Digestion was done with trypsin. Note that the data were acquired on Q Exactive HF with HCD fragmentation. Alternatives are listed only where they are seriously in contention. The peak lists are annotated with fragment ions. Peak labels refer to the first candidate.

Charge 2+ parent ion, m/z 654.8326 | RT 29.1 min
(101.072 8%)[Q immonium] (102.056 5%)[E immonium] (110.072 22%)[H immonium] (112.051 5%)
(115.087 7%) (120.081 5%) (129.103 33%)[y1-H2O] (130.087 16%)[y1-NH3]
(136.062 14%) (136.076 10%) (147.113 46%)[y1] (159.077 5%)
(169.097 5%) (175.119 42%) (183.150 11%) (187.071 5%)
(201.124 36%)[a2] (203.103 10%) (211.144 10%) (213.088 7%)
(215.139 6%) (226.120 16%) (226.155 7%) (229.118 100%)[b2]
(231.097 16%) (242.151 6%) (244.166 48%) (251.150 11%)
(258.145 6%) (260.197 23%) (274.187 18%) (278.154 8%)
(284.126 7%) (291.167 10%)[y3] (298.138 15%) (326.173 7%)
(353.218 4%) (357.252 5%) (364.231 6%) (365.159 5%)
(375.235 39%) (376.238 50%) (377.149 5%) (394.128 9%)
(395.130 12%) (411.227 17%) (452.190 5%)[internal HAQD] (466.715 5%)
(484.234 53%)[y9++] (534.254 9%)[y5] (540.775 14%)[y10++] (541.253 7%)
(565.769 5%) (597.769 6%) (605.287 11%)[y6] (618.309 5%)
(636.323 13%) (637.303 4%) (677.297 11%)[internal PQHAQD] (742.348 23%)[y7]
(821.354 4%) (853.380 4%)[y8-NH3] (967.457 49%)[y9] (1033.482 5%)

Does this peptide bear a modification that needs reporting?
Modifications to report: none.

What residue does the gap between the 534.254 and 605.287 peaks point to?
The gap amounts to 71.033; the matching residue is alanine (A) at residue mass 71.037.

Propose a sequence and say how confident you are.
VEIPQHAQDGSK, 99%

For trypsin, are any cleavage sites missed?
Count: 0.